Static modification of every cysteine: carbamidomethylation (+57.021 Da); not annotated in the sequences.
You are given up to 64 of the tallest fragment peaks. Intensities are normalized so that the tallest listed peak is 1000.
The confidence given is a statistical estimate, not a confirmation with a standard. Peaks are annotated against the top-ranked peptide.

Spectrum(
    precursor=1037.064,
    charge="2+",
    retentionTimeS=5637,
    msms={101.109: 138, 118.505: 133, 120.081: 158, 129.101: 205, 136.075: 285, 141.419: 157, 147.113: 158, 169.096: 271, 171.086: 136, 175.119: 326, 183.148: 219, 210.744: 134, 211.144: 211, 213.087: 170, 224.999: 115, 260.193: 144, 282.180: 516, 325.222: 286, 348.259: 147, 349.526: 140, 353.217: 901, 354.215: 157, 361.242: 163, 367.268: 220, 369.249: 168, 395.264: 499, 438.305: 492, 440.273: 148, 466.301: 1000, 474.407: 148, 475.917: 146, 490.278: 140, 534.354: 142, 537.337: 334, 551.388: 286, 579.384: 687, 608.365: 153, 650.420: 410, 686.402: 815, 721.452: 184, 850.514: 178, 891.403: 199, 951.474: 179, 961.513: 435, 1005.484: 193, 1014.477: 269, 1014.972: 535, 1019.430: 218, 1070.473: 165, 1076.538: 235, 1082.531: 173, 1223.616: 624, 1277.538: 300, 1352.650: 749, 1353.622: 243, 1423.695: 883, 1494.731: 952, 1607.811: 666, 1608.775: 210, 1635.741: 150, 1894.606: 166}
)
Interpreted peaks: 120.081 immonium F, 129.101 y1-H2O, 147.113 y1, 169.096 b2, 183.148 internal PL-CO, 211.144 internal PL, 260.193 y2, 282.180 b3, 325.222 a4, 353.217 b4, 361.242 y3, 369.249 internal AILA, 395.264 internal PLAI, 438.305 a5, 466.301 b5, 490.278 y4, 551.388 a6, 579.384 b6, 650.420 b7, 686.402 y6, 721.452 b8, 850.514 b9, 961.513 y9, 1076.538 y10, 1223.616 y11, 1352.650 y12, 1423.695 y13, 1494.731 y14, 1607.811 y15
Top hit: APLAILAAEFDSSTPVETIK - 99%
Molecular formula: C94H153N21O31
Backbone bonds with an ion: 15 of 19
Source protein: Dienelactone hydrolase domain-containing protein (AXG93_59s1190, A0A176W2I1)
Position in protein: 178-197
Taxon: Marchantia polymorpha

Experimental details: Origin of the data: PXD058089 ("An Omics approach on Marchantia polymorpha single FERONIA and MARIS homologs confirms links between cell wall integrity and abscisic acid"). Source organism: Marchantia polymorpha. The sample: run type: fraction series; material: thallus with rhizoids; pooled conditions: Tak-1, Tak-2, Mpfer-1, Mpmri-1; extract: strong cation exchange fractionation; fraction: SCX fraction 6. Protein cleavage by trypsin. Fragment spectra were generated by HCD and measured on Q Exactive Plus.